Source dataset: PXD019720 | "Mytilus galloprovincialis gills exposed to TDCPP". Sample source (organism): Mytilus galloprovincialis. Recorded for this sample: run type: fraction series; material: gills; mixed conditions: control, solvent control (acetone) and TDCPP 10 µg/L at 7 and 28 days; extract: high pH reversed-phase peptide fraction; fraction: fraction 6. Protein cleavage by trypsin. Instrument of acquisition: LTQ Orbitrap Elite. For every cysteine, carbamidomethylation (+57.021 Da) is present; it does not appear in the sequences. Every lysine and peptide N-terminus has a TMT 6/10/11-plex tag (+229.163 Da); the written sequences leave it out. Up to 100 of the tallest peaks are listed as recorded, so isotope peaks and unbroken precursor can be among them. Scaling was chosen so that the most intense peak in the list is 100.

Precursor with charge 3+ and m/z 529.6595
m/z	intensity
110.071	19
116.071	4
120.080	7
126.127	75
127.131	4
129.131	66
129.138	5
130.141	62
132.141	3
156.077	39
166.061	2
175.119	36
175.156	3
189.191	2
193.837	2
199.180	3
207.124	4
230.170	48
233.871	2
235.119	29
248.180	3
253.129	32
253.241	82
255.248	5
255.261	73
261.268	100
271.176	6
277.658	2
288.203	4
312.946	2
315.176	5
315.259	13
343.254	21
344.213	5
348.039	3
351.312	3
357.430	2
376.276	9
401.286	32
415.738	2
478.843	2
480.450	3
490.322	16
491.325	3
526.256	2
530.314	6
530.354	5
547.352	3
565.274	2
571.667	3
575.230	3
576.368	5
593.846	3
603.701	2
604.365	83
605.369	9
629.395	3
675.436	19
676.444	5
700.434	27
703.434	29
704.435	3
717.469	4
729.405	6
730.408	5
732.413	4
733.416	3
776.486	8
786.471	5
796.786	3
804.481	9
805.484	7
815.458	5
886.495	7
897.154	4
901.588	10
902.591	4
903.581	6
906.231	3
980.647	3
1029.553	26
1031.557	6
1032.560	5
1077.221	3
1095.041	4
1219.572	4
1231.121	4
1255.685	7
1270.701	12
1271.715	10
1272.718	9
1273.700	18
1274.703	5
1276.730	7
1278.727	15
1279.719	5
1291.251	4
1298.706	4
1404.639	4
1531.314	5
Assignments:
- 175.119: y1+ +R
- 288.203: y2+ +L
- 401.286: y3+ +I
- 629.395: y5+ +LD
- 700.434: y6+ +A
- 815.458: y7+ +D
- 886.495: y8+ +A
- 344.213: b1+ +N
- 593.846: b7++
- 271.176: y2-NH3+
- 230.170: tag ion
- 126.127: reporter ion
- 127.131: reporter ion
- 129.131: reporter ion
- 129.138: reporter ion
- 130.141: reporter ion
Plausible peptides:
#1 NKADALDILR: 90%
Modifications: only the fixed ones | Chemical formula: C64[13C]8H125N17[15N]2O20 | Calculated mass: 1585.9557 Da | Precursor error: +0.6 ppm | Backbone bonds with an ion: 8 of 9 | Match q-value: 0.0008 | Precursor neutral mass: 1585.957 Da | Order taken from the database: L6-D7